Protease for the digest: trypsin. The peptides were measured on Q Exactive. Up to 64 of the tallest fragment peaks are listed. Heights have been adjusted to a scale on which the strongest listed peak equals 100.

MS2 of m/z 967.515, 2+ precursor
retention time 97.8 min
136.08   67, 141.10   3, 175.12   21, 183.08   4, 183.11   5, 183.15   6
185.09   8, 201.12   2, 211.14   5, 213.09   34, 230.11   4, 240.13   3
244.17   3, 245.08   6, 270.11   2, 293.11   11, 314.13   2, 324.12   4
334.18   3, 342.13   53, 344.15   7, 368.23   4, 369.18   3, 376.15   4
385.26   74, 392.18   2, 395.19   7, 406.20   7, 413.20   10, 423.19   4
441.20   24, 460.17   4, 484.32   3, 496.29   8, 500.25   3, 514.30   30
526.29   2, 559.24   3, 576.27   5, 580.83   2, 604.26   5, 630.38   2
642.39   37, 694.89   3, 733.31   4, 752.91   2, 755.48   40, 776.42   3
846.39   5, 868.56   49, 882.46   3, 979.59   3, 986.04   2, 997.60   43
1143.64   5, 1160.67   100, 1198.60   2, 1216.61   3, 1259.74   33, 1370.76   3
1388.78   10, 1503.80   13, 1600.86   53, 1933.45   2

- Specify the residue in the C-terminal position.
  Arginine, written R.

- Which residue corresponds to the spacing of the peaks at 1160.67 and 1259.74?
  They sit 99.07 apart, and that matches valine (V) (residue mass 99.07).

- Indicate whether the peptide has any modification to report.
  The answer is no.

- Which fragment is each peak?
  175.12 [y1 +R], 385.26 [y3 +PL], 514.30 [y4 +E], 642.39 [y5 +K], 755.48 [y6 +L], 868.56 [y7 +L], 997.60 [y8 +E], 1160.67 [y9 +Y], 580.83 [y9²⁺], 1259.74 [y10 +V], 1388.78 [y11 +E], 694.89 [y11²⁺], 1503.80 [y12 +D], 1600.86 [y13 +P], 882.46 [y14²⁺ +Y], 334.18 [b3 +LGY], 368.23 [y3-NH3], 496.29 [y4-H2O], 979.59 [y8-H2O], 1143.64 [y9-NH3], 1370.76 [y11-H2O], 183.15 [int(PL-CO)], 185.09 [int(PD-CO)], 211.14 [int(PL)], 213.09 [int(PD)], 245.08 [int(DE)], 293.11 [int(YE)], 324.12 [int(PDE-H2O)], 342.13 [int(PDE)], 344.15 [int(DEV)], 376.15 [int(YPD)], 392.18 [int(EVY)], 406.20 [int(YEL)], 441.20 [int(PDEV)], 484.32 [int(ELLK)], 604.26 [int(PDEVY)], 733.31 [int(PDEVYE)], 136.08 [imm(Y)]

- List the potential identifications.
  LGYPDEVYELLKEPLR, probability 0.99

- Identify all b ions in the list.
  b3.

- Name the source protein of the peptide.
  Glutamate dehydrogenase (gudB, A0A0B6AD81), residues 34 to 49.

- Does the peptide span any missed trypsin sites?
  1 in total, after K12.